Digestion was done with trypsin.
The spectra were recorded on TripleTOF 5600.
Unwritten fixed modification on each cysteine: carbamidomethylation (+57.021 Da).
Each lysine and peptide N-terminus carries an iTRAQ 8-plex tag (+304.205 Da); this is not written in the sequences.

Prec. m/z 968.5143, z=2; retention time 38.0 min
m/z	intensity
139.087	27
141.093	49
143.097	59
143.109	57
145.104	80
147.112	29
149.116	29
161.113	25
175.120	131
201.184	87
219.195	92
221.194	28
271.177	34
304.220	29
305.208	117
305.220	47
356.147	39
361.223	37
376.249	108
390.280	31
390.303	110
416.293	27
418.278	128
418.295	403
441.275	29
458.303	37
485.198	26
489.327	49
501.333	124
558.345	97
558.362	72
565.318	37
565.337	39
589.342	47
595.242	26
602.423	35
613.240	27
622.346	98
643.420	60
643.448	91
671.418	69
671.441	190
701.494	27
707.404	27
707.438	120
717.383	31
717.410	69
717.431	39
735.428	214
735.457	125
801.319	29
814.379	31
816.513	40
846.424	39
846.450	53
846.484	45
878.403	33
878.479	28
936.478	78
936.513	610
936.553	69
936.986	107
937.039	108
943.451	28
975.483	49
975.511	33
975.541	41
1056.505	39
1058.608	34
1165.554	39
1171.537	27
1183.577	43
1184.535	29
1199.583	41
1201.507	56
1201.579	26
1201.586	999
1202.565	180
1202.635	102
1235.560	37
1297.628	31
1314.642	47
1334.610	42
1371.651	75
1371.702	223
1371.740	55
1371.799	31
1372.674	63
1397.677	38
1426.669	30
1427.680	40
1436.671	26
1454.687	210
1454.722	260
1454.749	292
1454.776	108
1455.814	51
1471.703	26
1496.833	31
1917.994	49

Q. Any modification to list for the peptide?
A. Yes, the peptide has oxidation on M2.

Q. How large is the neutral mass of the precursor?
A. 1935.014 Da, calculated as (m/z − 1.00728) × 2.

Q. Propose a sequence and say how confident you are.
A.
1. IM[+15.9949]GIPEEEQMGLLR [99%]

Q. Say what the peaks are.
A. y10 (1201.59) | precursor-CH4SO++ (936.51) | b1 (418.30) | y13-CH4SO (1454.72) | y12 (1371.70) | b4 (735.43) | b4-CH4SO (671.44) | y1 (175.12) | b2-CH4SO (501.33) | a4 (707.44) | a1 (390.30) | b3 (622.35) | y6 (717.41) | y7 (846.45) | y8 (975.48) | y5 (589.34) | y10-H2O (1183.58) | b4-H2O (717.43) | b2 (565.34) | internal PEE (356.15) | y4 (458.30) | y2-NH3 (271.18) | y11-NH3 (1297.63) | y4-NH3 (441.28) | internal PEEEQ (613.24)

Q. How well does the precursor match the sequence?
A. m/z calculated: 968.5129. Resulting error: +1.5 ppm.